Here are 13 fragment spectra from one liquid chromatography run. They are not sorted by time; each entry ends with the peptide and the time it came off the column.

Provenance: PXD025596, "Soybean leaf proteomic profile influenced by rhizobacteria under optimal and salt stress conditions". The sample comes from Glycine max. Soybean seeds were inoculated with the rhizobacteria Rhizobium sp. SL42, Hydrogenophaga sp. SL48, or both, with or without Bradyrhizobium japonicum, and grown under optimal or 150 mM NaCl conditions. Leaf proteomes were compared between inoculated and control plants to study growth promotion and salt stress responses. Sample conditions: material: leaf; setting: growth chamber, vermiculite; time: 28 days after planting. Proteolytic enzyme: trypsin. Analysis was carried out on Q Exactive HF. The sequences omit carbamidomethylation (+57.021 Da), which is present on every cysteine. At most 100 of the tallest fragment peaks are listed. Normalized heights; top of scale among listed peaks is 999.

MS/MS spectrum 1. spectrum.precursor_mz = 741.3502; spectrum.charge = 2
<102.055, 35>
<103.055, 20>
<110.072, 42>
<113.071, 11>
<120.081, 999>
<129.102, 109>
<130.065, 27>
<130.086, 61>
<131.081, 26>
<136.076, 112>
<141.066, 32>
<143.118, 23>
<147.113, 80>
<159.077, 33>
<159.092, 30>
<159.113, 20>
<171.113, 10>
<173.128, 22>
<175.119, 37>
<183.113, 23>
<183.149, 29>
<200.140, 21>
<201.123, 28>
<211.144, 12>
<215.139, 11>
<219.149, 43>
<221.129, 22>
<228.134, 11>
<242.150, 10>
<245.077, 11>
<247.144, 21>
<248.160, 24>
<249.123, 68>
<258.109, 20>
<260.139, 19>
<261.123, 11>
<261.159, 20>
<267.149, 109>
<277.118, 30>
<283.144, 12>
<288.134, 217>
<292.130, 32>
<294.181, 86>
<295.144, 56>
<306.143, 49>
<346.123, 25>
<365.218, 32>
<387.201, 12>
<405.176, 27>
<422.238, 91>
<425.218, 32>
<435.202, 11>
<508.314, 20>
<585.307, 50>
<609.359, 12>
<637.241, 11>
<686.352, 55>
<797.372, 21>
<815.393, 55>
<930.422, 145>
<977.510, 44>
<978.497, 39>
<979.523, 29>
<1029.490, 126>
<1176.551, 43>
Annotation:
y1: 147.113
y2: 294.181
y3: 365.218
y4: 422.238
y5: 585.307
y6: 686.352
y7: 815.393
y8: 930.422
y9: 1029.490
y10: 1176.551
b2: 159.077
b3: 306.143
y1-H2O: 129.102
y1-NH3: 130.086
b2-H2O: 141.066
b3-H2O: 288.134
b4-H2O: 435.202
a2: 131.081
internal FV-CO: 219.149
internal TF-CO: 221.129
internal DE: 245.077
internal FV: 247.144
internal TF: 249.123
internal FF-CO: 267.149
internal YGA: 292.130
internal FF: 295.144
internal DET: 346.123
imm E: 102.055
imm F: 120.081
imm Y: 136.076
First choice: GTFFVDETYGAFK 0.99
Retention time: 105.5 min

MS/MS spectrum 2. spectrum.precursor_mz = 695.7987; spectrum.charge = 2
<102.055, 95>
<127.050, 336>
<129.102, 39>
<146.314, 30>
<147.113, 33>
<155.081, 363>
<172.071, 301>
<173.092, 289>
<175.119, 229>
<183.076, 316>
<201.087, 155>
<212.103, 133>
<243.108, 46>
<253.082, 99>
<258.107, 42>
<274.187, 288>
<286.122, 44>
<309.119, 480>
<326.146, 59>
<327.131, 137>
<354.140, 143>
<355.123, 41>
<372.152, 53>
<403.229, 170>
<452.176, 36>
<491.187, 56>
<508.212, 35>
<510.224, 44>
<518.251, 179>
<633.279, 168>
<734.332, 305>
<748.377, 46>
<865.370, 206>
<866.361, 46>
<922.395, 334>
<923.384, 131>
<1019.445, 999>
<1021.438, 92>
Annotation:
y1: 175.119
y2: 274.187
y3: 403.229
y4: 518.251
y5: 633.279
y6: 734.332
y7: 865.370
y8: 922.395
y9: 1019.445
y9++: 510.224
b2: 201.087
b3: 258.107
b4: 372.152
b2-H2O: 183.076
b4-H2O: 354.140
b4-NH3: 355.123
b5-NH3: 452.176
b6-H2O: 508.212
a1: 102.055
a2: 173.092
internal PG: 155.081
internal GN: 172.071
internal NP: 212.103
internal AGN: 243.108
internal PGM: 286.122
internal GNPG: 326.146
First choice: EAGNPGMTDDEVR 0.99
Retention time: 48.9 min

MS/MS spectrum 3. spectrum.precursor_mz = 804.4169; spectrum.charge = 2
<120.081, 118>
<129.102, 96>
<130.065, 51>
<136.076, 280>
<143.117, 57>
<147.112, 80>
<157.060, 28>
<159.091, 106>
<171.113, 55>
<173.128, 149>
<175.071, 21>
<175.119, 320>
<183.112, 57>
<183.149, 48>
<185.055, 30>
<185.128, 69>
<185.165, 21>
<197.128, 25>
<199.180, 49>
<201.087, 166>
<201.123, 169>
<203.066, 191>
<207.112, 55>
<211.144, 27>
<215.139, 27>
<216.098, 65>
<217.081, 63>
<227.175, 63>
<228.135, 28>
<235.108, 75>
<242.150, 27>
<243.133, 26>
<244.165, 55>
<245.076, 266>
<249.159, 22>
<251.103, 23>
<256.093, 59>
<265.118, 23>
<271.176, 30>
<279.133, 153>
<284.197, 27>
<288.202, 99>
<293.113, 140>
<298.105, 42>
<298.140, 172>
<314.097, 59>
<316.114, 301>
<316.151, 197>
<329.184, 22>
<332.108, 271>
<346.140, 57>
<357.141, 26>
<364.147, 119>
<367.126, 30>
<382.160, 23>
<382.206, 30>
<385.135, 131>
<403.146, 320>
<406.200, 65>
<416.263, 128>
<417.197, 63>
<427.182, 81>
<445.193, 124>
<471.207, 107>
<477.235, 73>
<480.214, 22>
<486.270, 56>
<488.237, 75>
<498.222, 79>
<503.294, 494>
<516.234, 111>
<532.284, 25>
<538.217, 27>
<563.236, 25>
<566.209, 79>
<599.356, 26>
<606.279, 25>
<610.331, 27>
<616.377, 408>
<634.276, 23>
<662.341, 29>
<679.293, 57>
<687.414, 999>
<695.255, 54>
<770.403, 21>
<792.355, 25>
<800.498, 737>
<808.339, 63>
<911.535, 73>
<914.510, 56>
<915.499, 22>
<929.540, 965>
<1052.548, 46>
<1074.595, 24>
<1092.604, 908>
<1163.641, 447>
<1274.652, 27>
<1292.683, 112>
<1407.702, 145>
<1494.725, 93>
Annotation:
y1: 175.119
y2: 288.202
y3: 416.263
y4: 503.294
y5: 616.377
y6: 687.414
y7: 800.498
y8: 929.540
y9: 1092.604
y10: 1163.641
y11: 1292.683
y12: 1407.702
b2: 201.123
b3: 316.151
b4: 445.193
b5: 516.234
b6: 679.293
b7: 808.339
y2-NH3: 271.176
y4-NH3: 486.270
y5-NH3: 599.356
y8-H2O: 911.535
y9-H2O: 1074.595
b2-H2O: 183.112
b3-H2O: 298.140
b4-H2O: 427.182
b5-H2O: 498.222
a2: 173.128
a4: 417.197
a5: 488.237
internal SD-CO: 175.071
internal SD-H2O: 185.055
internal IA: 185.128
internal EA: 201.087
internal SD: 203.066
internal AY-CO: 207.112
internal EI-CO: 215.139
internal SQ: 216.098
internal DE-CO: 217.081
internal AY: 235.108
internal QI: 242.150
internal EI: 243.133
internal DE: 245.076
internal YE-CO: 265.118
internal YE: 293.113
internal DEA-H2O: 298.105
internal SDE-H2O: 314.097
internal DEA: 316.114
internal LSQ: 329.184
internal SDE: 332.108
internal EAY-H2O: 346.140
internal EAY: 364.147
internal SDEA: 403.146
internal YEI: 406.200
internal AYEI: 477.235
imm Y: 136.076
First choice: LSDEAYEIALSQIR 0.99
Retention time: 106.8 min

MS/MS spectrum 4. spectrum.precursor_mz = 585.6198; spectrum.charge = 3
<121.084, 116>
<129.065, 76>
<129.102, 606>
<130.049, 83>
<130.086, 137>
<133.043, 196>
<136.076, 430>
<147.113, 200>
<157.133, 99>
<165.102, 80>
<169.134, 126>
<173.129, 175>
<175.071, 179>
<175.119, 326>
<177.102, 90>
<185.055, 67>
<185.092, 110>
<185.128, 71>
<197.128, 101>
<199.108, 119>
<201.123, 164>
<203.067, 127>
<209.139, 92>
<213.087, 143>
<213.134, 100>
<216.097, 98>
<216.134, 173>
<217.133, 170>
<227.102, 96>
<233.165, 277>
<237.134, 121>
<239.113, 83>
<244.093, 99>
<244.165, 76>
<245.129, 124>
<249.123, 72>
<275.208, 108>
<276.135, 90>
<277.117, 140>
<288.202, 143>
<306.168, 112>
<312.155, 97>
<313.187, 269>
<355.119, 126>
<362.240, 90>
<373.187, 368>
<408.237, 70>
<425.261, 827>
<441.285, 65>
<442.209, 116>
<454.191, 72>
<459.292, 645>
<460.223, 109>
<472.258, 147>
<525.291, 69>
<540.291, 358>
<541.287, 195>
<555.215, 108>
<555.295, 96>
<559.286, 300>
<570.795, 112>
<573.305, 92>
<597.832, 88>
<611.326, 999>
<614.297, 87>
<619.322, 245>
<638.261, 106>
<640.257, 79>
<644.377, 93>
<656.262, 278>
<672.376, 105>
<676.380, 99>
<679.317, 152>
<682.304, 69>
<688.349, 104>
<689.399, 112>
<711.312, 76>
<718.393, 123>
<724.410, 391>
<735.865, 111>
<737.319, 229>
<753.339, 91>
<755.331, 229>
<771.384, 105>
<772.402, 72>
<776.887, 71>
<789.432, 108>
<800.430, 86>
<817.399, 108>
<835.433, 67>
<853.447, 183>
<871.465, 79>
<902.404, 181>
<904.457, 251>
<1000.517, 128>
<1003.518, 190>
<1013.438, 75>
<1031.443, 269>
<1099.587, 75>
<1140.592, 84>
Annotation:
y1: 175.119
y2: 288.202
y3: 425.261
y3++: 213.134
y4: 540.291
y5: 611.326
y5++: 306.168
y6: 724.410
y7: 853.447
y8: 1000.517
y9: 1099.587
b2: 203.067
b5: 555.215
b6: 656.262
b7: 755.331
b8: 902.404
b9: 1031.443
y3-NH3: 408.237
y7-H2O: 835.433
y9-H2O++: 541.287
b2-H2O: 185.055
b7-H2O: 737.319
b9-H2O: 1013.438
a2: 175.071
First choice: DSSQHTVFEIADHLR 0.99
Retention time: 97.4 min

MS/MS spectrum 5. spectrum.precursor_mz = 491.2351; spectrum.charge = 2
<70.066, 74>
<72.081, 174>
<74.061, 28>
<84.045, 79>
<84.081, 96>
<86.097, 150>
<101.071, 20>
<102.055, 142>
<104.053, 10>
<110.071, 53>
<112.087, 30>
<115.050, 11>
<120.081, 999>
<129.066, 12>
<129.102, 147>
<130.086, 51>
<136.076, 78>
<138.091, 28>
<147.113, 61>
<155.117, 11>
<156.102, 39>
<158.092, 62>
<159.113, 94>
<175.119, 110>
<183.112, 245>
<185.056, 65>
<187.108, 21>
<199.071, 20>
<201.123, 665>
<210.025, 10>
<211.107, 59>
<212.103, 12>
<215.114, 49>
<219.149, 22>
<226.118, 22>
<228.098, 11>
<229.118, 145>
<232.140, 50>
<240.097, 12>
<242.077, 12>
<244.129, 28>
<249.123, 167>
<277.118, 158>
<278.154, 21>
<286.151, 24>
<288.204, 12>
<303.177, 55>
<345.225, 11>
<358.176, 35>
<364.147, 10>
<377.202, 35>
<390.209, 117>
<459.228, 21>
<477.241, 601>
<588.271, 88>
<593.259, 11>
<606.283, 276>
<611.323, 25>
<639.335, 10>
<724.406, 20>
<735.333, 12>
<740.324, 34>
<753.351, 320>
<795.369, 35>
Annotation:
y1: 175.119
y2: 232.140
y3: 303.177
y4: 390.209
y5: 477.241
y6: 606.283
y7: 753.351
b2: 229.118
y1-NH3: 158.092
y2-NH3: 215.114
y3-NH3: 286.151
y5-H2O: 459.228
y6-H2O: 588.271
b2-H2O: 211.107
b3-H2O: 358.176
a1: 102.055
a2: 201.123
internal AG-CO: 101.071
internal AG: 129.066
internal FE-CO: 249.123
internal FE: 277.118
internal FES: 364.147
imm V: 72.081
imm E-H2O: 84.045
imm R-NH3: 112.087
imm F: 120.081
First choice: EVFESSAGR 0.99
Retention time: 44.0 min

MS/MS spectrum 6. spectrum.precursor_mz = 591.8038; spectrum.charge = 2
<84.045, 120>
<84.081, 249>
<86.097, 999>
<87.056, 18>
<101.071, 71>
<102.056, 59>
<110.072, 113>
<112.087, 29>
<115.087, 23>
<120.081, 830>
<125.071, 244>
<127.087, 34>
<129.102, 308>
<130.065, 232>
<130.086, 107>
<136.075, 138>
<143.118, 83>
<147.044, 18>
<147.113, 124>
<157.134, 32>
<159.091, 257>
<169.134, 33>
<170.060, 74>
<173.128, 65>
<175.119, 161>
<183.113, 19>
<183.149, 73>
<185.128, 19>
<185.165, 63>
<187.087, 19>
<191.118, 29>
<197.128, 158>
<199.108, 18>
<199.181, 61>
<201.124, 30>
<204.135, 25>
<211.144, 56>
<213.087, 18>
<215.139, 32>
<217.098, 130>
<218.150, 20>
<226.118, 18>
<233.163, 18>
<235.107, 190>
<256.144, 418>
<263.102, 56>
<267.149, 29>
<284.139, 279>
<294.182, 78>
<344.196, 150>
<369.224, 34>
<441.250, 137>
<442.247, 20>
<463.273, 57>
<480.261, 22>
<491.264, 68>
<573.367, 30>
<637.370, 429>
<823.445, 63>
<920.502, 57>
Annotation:
y1: 147.113
y2: 294.182
y3: 441.250
y5: 637.370
y6: 823.445
y7: 920.502
b2: 263.102
y1-H2O: 129.102
y1-NH3: 130.086
a2: 235.107
internal PVF: 344.196
internal PWPV: 480.261
internal PVFF: 491.264
imm K-NH3: 84.081
imm F: 120.081
imm W: 159.091
First choice: FDPWPVFFK 0.99
Retention time: 124.3 min

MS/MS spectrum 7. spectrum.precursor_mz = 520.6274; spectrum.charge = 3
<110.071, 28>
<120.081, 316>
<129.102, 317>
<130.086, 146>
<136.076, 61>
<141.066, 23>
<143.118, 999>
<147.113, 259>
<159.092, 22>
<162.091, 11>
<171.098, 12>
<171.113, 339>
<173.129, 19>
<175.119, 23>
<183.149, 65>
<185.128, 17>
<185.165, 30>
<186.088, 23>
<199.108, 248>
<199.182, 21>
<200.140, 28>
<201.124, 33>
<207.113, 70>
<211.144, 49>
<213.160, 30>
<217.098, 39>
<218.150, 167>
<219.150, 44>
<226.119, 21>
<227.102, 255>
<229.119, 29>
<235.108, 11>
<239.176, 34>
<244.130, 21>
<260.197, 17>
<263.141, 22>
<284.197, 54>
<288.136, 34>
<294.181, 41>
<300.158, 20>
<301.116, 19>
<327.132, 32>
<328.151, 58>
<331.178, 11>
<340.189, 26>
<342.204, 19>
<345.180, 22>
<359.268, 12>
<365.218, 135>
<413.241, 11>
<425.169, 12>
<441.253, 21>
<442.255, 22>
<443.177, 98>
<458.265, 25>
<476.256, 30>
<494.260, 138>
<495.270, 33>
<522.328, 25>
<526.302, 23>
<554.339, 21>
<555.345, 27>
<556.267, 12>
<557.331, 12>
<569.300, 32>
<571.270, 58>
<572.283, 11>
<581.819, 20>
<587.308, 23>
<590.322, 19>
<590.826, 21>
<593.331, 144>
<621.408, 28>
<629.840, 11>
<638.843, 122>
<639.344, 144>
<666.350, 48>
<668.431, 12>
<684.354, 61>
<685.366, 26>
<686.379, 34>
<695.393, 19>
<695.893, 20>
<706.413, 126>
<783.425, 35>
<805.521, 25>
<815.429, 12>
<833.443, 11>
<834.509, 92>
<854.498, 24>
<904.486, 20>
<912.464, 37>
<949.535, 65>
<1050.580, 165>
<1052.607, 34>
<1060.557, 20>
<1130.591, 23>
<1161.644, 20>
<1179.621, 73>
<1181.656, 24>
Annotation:
y1: 147.113
y2: 218.150
y3: 365.218
y4: 494.260
y5: 593.331
y6: 706.413
y7: 834.509
y8: 949.535
y9: 1050.580
y10: 1179.621
y10++: 590.322
y11++: 638.843
b2: 171.113
b3: 284.197
y1-H2O: 129.102
y1-NH3: 130.086
y2-H2O: 200.140
y2-NH3: 201.124
y11-H2O++: 629.840
y12-H2O++: 686.379
a2: 143.118
internal LP-CO: 183.149
internal LV-CO: 185.165
internal PE-CO: 199.108
internal LP: 211.144
internal LV: 213.160
internal PE: 227.102
internal VE: 229.119
internal DK: 244.130
internal PET: 328.151
internal LPE: 340.189
internal LVE: 342.204
internal PETD: 443.177
internal PETDK: 571.270
internal PETDKL: 684.354
imm F: 120.081
y10++ isotope: 590.826
y11++ isotope: 639.344
First choice: GILPETDKLVEFAK 0.99
Retention time: 103.5 min

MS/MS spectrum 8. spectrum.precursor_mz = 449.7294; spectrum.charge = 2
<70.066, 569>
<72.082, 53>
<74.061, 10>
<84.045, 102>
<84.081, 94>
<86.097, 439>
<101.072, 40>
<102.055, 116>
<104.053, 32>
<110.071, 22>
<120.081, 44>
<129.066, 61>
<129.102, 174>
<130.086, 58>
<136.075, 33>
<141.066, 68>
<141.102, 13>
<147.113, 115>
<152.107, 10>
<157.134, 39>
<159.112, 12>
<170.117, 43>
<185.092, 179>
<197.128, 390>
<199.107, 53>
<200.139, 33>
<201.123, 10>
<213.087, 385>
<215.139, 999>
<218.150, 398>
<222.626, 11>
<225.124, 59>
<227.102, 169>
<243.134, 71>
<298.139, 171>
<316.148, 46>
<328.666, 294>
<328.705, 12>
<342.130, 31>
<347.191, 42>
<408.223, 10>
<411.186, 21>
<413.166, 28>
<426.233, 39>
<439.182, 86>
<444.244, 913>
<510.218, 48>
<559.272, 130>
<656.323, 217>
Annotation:
y1: 147.113
y2: 218.150
y3: 347.191
y4: 444.244
y4++: 222.626
y5: 559.272
y6: 656.323
y6++: 328.666
b2: 243.134
y1-H2O: 129.102
y1-NH3: 130.086
y2-H2O: 200.139
y2-NH3: 201.123
y4-H2O: 426.233
b2-H2O: 225.124
a1: 102.055
a2: 215.139
internal PD-CO: 185.092
internal PE-CO: 199.107
internal PD: 213.087
internal PE: 227.102
internal PEA: 298.139
internal DPE: 342.130
internal DPEA: 413.166
internal PDPE: 439.182
internal PDPEA: 510.218
imm P: 70.066
imm E-H2O: 84.045
imm K-NH3: 84.081
imm L/I: 86.097
First choice: ELPDPEAK 0.99
Retention time: 49.8 min

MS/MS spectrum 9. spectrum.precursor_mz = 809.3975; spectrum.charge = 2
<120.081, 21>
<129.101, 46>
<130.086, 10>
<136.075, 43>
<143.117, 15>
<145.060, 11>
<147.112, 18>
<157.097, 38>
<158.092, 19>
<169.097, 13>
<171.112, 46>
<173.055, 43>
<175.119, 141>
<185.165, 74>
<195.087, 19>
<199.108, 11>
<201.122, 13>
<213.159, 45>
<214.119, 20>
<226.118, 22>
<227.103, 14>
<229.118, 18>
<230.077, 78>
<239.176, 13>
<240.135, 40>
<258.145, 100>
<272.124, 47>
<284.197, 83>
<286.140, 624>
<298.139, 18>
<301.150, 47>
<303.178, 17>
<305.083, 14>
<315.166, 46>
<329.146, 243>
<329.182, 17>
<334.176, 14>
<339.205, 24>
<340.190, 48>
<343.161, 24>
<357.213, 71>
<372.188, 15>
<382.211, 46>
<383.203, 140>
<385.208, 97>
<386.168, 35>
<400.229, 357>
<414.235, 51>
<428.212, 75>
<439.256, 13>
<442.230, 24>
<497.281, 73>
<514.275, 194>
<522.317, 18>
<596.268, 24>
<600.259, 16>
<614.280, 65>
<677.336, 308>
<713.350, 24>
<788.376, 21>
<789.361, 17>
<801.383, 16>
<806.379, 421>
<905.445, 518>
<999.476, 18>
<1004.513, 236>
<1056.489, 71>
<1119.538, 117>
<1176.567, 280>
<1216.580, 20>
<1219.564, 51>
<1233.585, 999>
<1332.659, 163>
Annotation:
y1: 175.119
y2: 303.178
y3: 400.229
y4: 514.275
y5: 677.336
y6: 806.379
y7: 905.445
y8: 1004.513
y9: 1119.538
y10: 1176.567
y11: 1233.585
y12: 1332.659
b2: 173.055
b3: 286.140
b4: 385.208
b5: 442.230
b7: 614.280
b8: 713.350
y1-NH3: 158.092
y3-NH3: 383.203
y6-H2O: 788.376
y6-NH3: 789.361
b7-H2O: 596.268
a2: 145.060
a3: 258.145
a4: 357.213
a5: 414.235
internal VG-CO: 129.101
internal VG: 157.097
internal IV-CO: 185.165
internal DI-CO: 201.122
internal IV: 213.159
internal VGG: 214.119
internal PQ: 226.118
internal DI: 229.118
internal GGD: 230.077
internal GDV: 272.124
internal VGGD: 329.146
imm Y: 136.075
First choice: GDIVGGDVVEYNPQR 0.99
Retention time: 79.2 min

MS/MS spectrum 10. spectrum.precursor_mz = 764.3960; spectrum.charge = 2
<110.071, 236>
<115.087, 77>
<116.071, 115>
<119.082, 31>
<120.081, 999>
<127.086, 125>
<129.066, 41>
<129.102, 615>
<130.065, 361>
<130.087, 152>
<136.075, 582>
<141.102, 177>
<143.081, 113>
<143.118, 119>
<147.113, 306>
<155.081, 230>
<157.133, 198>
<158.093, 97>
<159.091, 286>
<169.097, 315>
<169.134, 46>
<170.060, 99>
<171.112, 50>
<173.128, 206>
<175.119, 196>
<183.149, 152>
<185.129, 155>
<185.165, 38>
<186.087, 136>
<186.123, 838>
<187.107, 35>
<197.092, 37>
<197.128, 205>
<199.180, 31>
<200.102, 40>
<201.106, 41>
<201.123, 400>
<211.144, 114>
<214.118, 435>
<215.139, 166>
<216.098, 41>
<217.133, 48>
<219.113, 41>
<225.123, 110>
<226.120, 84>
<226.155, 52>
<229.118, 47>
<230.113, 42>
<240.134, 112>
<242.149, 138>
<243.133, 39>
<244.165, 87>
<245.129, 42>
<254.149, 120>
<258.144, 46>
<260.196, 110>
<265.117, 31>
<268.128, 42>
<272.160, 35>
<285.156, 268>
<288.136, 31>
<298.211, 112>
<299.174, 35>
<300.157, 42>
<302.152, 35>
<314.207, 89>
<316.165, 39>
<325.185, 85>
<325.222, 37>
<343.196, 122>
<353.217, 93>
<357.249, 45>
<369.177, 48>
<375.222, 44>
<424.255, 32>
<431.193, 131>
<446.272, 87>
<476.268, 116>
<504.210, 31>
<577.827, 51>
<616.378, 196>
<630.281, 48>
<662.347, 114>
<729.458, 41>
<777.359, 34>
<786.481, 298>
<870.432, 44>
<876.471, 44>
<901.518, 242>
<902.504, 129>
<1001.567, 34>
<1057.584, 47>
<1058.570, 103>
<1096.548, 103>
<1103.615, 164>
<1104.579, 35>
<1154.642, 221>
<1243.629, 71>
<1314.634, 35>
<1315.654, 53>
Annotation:
y1: 147.113
y2: 260.196
y3: 375.222
y4: 476.268
y5: 662.347
y7: 876.471
y9: 1096.548
y10: 1243.629
b2: 214.118
b3: 285.156
y1-H2O: 129.102
y1-NH3: 130.087
b2-NH3: 197.092
b3-NH3: 268.128
a2: 186.123
internal TWTD: 504.210
imm F: 120.081
imm Y: 136.075
imm W: 159.091
First choice: NVAFGYLTWTDLK 0.99
Retention time: 117.3 min

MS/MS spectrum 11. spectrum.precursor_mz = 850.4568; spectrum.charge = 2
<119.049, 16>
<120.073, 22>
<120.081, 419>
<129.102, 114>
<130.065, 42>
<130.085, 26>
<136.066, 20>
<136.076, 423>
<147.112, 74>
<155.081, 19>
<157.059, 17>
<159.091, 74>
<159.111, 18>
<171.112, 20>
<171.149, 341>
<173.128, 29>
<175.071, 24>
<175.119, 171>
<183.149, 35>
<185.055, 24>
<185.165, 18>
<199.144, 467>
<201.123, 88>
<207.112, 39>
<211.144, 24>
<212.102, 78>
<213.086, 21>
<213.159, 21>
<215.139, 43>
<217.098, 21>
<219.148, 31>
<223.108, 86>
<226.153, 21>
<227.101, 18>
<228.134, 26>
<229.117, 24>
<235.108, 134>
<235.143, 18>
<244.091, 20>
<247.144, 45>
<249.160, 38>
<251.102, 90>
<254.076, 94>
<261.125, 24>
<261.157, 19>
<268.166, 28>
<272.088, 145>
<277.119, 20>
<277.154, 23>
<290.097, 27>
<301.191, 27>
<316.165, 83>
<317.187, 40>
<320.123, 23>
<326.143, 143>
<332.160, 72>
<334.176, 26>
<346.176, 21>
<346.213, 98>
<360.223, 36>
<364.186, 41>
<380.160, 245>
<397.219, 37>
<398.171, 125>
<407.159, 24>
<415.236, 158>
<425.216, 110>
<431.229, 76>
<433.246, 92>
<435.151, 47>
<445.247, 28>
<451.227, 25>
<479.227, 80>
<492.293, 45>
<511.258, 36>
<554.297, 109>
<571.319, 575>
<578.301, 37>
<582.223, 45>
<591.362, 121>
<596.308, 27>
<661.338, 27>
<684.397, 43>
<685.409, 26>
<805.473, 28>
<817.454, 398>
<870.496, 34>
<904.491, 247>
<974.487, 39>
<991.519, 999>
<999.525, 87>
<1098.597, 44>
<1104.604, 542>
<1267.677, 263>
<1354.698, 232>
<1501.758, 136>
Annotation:
y1: 175.119
y4: 492.293
y5: 591.362
y7: 817.454
y8: 904.491
y9: 991.519
y10: 1104.604
y11: 1267.677
y12: 1354.698
y13: 1501.758
b2: 199.144
b3: 346.213
b4: 433.246
b5: 596.308
y9-NH3: 974.487
b4-H2O: 415.236
b5-H2O: 578.301
a2: 171.149
internal SS-H2O: 157.059
internal IS-CO: 173.128
internal SS: 175.071
internal IS: 201.123
internal FS-CO: 207.112
internal FS-H2O: 217.098
internal VF-CO: 219.148
internal SY-CO: 223.108
internal PE: 227.101
internal EV: 229.117
internal FS: 235.108
internal VF: 247.144
internal YI-CO: 249.160
internal SY: 251.102
internal YI: 277.154
internal VFS-H2O: 316.165
internal VFS: 334.176
internal SYI-H2O: 346.176
internal SYI: 364.186
internal FSY-H2O: 380.160
internal FSY: 398.171
internal FSYI: 511.258
imm F: 120.081
imm Y: 136.076
First choice: VVFSYISSPEVGFLR 0.99
Retention time: 114.6 min

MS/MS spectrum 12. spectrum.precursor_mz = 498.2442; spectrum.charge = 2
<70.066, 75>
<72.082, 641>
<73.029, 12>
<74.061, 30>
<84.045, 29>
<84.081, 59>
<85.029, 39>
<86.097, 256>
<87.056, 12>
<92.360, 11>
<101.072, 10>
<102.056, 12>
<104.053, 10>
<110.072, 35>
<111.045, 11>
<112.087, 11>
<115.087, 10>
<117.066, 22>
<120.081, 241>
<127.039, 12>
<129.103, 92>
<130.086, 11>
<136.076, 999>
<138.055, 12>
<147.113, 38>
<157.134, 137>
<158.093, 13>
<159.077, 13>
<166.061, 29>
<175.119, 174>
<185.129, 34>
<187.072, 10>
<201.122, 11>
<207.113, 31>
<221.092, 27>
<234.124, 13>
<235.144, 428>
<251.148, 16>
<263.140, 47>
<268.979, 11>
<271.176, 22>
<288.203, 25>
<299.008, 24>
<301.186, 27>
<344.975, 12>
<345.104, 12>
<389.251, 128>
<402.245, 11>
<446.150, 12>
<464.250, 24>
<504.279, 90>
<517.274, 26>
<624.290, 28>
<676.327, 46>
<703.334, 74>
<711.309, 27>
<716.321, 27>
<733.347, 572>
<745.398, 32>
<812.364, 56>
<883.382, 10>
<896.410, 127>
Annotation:
y1: 175.119
y2: 288.203
y3: 389.251
y4: 504.279
y6: 676.327
y7: 733.347
y8: 896.410
b2: 263.140
y1-NH3: 158.093
y2-NH3: 271.176
y7-NH3: 716.321
a2: 235.144
internal YG: 221.092
internal GGDD: 345.104
imm V: 72.082
imm T: 74.061
imm L/I: 86.097
imm R-NH3: 112.087
imm Y: 136.076
First choice: VYGGDDTLR 0.99
Retention time: 48.2 min

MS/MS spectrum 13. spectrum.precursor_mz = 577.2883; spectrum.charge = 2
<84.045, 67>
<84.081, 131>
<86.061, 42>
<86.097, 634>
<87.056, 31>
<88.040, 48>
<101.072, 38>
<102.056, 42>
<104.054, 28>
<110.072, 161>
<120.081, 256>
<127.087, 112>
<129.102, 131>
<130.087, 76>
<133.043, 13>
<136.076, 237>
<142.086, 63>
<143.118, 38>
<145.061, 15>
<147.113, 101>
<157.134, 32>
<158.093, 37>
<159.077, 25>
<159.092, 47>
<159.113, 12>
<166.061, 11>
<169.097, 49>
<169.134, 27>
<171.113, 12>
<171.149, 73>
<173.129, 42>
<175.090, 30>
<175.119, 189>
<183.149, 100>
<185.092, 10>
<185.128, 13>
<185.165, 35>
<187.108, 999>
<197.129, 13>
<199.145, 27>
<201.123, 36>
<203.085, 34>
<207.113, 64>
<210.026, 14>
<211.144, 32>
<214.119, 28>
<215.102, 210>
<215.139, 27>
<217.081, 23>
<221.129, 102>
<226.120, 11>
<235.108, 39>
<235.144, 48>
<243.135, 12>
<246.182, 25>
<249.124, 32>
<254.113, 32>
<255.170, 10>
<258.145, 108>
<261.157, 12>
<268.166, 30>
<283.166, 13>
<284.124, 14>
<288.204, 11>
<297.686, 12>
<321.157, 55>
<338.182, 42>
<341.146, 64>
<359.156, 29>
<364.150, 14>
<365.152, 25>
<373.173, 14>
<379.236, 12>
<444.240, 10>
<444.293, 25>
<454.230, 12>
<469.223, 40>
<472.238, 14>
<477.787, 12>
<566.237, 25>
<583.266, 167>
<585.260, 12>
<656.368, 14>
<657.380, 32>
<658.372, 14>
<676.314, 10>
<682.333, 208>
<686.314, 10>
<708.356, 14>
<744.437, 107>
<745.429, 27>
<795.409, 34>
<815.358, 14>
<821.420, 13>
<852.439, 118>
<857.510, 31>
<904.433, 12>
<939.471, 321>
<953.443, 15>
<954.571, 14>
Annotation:
y1: 175.119
y2: 338.182
y3: 469.223
y4: 583.266
y5: 682.333
y7: 852.439
y8: 939.471
b2: 215.102
b4: 359.156
b5: 472.238
y1-NH3: 158.093
y2-NH3: 321.157
y4-NH3: 566.237
b3-H2O: 284.124
b4-H2O: 341.146
b5-H2O: 454.230
a1: 88.040
a2: 187.108
internal GL-CO: 143.118
internal SG: 145.061
internal GL: 171.113
internal VN: 214.119
internal SGL: 258.145
imm L/I: 86.097
imm N: 87.056
imm M: 104.054
imm Y: 136.076
First choice: DVSGLVNMYR 0.99
Retention time: 90.7 min